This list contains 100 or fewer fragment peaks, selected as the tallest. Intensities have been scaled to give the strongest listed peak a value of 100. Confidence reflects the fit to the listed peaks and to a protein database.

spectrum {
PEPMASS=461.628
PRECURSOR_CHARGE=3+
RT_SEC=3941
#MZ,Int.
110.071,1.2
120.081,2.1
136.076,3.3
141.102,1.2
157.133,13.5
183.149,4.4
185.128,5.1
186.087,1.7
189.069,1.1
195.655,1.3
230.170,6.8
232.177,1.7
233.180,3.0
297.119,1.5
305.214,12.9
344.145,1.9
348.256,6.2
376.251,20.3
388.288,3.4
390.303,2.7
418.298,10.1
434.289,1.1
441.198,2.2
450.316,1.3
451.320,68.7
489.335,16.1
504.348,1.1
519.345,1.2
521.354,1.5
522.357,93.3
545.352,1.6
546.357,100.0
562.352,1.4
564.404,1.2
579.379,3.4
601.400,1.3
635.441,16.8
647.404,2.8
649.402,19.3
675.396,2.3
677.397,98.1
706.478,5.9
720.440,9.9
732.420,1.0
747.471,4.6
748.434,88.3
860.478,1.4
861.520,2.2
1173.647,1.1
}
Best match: (tmtpro)-AIGMALAK(tmtpro) (confidence 0.99)
Formula: C50[13C]14H113N11[15N]4O15S
Calculated monoisotopic mass: 1381.8612 Da
Source protein: Methylglutaconyl-CoA hydratase, mitochondrial (Auh, F1LU71)
Precursor neutral mass: 1381.862 Da
Fragment ions: 451.320: y1, 522.357: y2, 635.441: y3, 706.478: y4, 376.251: b1, 489.335: b2, 546.357: b3, 677.397: b4, 748.434: b5, 861.520: b6, 434.289: y1-NH3, 504.348: y2-H2O, 348.256: a1, 649.402: a4, 720.440: a5, 157.133: internal AL-CO, 185.128: internal AL, 189.069: internal GM, 305.214: cleaved tag

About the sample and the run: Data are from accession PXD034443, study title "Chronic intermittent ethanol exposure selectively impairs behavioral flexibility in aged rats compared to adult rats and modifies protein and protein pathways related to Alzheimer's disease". Derived from Rattus norvegicus. Conditions of this sample: material: hippocampus; time: young adult (8 weeks old at start); tmt mix: ethanol gavage and water gavage rats; fraction: 19. Peptides were produced with trypsin as the protease. Mass spectrometer used: Q Exactive HF.